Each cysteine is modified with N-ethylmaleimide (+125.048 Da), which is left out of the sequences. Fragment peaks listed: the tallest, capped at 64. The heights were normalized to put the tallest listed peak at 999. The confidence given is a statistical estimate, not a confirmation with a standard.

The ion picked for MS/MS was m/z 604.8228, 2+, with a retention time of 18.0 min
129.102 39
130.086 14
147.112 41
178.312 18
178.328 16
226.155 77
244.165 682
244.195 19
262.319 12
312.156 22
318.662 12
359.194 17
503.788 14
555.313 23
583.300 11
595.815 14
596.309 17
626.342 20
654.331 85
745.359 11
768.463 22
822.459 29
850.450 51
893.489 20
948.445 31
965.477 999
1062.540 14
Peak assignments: 147.112 -> y1+ +K, 244.165 -> y2+ +P, 359.194 -> y3+ +D, 555.313 -> y5+ +PV, 626.342 -> y6+ +A, 583.300 -> b7+, 654.331 -> b8+ +A, 850.450 -> b10+ +PV, 965.477 -> b11+ +D, 1062.540 -> b12+ +P, 129.102 -> y1-H2O+, 130.086 -> y1-NH3+, 226.155 -> y2-H2O+, 318.662 -> b8-H2O++, 948.445 -> b11-NH3+, 822.459 -> a10+, 595.815 -> precursor-H2O++, 596.309 -> precursor-NH3++, 312.156 -> internal-PVD
Match: RGGAPGSAPVDPK
Match probability: 0.90
Chemical formula: C51H85N17O17
Theoretical neutral mass: 1207.6309 Da
Explained intensity: 94%
Bonds covered: 5 of 12
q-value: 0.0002
Measured neutral mass: 1207.631 Da

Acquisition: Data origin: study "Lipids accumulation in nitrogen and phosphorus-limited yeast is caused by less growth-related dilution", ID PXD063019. The study covers Yarrowia lipolytica and Rhodotorula toruloides. Conditions of this sample: strain: IFO0880; material: cells; method: label-free data-dependent acquisition, Orbitrap Fusion Lumos. The enzyme used for digestion was trypsin. Fragmentation technique: HCD.